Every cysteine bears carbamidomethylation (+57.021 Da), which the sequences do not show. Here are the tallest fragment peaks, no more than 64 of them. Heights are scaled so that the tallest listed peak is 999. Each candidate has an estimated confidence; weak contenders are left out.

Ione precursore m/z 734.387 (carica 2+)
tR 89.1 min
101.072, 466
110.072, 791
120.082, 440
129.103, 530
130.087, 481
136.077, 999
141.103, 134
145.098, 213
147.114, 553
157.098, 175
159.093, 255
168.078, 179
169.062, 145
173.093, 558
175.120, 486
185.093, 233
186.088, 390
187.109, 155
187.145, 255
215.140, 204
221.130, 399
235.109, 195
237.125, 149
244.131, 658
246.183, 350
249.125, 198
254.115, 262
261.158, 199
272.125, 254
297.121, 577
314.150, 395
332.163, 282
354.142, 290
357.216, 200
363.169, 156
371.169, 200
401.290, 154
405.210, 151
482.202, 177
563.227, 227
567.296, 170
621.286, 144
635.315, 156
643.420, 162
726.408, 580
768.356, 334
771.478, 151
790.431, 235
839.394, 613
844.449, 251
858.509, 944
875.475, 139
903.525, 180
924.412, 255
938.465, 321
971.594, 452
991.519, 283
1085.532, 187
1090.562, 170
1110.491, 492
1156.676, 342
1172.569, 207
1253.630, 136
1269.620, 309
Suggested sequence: ITYSQCIDILNK [0.90]
Mods: only the fixed ones | Monoisotopic mass: 1466.7439 Da | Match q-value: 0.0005 | Protein match: Mitochondrial aspartate-glutamate transporter AGC1 (AGC1, Q5AL11) | Protein positions: 100-111 | Precursor neutral mass: 1466.759 Da | Residues the ladder does not order: I1-T2, S4-Q5, C6-L10
Peak annotations: 147.114 y1, 261.158 y2, 875.475 y7, 1090.562 y9, 1253.630 y10, 215.140 b2, 129.103 y1-H2O, 130.087 y1-NH3, 244.131 y2-NH3, 357.216 y3-NH3, 187.145 a2, 101.072 imm(Q), 136.077 imm(Y)

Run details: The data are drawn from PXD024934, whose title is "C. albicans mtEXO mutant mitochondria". Derived from Candida albicans. The sample: material: isolated mitochondria; extract: FASP trypsin digest. Proteolysis: trypsin. Precursors were fragmented using HCD; instrument: LTQ Orbitrap Elite.